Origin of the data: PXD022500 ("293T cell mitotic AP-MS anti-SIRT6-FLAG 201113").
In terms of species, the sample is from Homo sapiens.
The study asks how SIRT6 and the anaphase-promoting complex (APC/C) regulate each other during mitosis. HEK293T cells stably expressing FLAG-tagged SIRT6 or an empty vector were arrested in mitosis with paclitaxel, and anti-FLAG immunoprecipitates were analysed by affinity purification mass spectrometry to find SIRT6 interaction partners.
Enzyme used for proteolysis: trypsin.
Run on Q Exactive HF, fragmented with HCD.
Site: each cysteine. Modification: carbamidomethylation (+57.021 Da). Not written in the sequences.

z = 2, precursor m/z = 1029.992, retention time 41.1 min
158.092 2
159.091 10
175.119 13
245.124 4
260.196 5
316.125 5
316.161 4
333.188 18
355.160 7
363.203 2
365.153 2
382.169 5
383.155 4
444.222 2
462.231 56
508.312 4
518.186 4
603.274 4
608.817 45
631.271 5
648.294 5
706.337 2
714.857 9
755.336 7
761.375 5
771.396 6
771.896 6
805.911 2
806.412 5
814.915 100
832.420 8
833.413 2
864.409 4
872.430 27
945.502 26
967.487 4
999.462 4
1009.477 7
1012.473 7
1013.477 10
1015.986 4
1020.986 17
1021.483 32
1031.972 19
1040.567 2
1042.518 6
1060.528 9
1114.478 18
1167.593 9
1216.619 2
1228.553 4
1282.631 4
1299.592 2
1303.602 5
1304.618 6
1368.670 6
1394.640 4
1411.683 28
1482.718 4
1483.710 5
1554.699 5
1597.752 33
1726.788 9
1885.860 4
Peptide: WEDSLPDRDLALADEASR, probability 99%
Elemental formula: C87H135N25O33 | Calculated mass: 2057.9654 Da | Share of listed intensity explained: 79% | Bonds covered: 14 of 17 | From protein: NAD-dependent protein deacylase sirtuin-6 (SIRT6, Q8N6T7) | Position in protein: 188-205 | Protein's organism: Homo sapiens | Termini: one end was not made by the enzyme
Peak identities: [(158.092, "y1-NH3"), (159.091, "Imm-W"), (175.119, "y1"), (245.124, "y2-NH3"), (316.125, "b2"), (316.161, "y3-NH3"), (333.188, "y3"), (444.222, "y4-H2O"), (462.231, "y4"), (518.186, "b4"), (603.274, "a5"), (608.817, "y11++"), (631.271, "b5"), (648.294, "y6"), (706.337, "b12++"), (714.857, "y13++"), (761.375, "y7"), (771.396, "y14++"), (771.896, "y14++ isotope"), (805.911, "y15-H2O++"), (806.412, "y15-NH3++"), (814.915, "y15++"), (832.420, "y8"), (872.430, "y16++"), (945.502, "y9"), (999.462, "b8"), (1020.986, "prec-H2O++"), (1021.483, "prec-NH3++"), (1042.518, "y10-H2O"), (1060.528, "y10"), (1114.478, "b9"), (1216.619, "y11"), (1394.640, "b12-NH3"), (1411.683, "b12"), (1482.718, "b13"), (1483.710, "b13 isotope"), (1597.752, "b14"), (1726.788, "b15")]